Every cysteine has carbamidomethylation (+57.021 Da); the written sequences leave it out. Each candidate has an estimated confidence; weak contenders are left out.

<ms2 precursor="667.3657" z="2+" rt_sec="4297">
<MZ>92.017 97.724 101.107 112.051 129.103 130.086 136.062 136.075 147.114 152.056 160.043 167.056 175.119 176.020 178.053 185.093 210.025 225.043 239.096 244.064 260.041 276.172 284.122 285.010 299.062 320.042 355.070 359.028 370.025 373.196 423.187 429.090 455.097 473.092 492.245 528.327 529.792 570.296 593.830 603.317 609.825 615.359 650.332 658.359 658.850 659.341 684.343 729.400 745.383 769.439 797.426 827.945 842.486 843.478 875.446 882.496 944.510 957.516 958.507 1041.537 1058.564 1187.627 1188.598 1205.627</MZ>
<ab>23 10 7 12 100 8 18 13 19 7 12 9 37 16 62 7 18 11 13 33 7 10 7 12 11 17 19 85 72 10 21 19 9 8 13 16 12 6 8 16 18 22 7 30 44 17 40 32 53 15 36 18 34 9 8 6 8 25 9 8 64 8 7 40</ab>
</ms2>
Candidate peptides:
1. KFTDLNSPQKR [99%]
PTMs: none
Elemental formula: C58H96N18O18
Calculated mass: 1332.7150 Da
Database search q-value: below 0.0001
Organism: Staphylococcus aureus
Residues whose order the peaks leave open: P8-K10
Identified fragments: 175.119 y1+ | 528.327 y4+ | 615.359 y5+ | 729.400 y6+ | 842.486 y7+ | 957.516 y8+ | 1058.564 y9+ | 529.792 y9++ | 1205.627 y10+ | 603.317 y10++ | 276.172 b2+ | 492.245 b4+ | 1041.537 y9-NH3+ | 1187.627 y10-H2O+ | 1188.598 y10-NH3+ | 101.107 a1+ | 658.359 prec-H2O++ | 658.850 prec-NH3++

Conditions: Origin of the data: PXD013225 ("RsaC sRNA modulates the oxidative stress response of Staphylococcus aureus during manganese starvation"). The material is from Staphylococcus aureus. The study examines how the atypical small RNA RsaC of Staphylococcus aureus controls the oxidative stress response, manganese import and nutritional immunity. Label-free proteomics compared cytoplasmic proteins of tested strains grown for 6 h in BHI or in manganese-depleted (chelex-treated) BHI with or without added MnCl2. Recorded for this sample: material: cytoplasmic proteins; method: label-free nanoLC-MS/MS. The proteins had been digested by trypsin.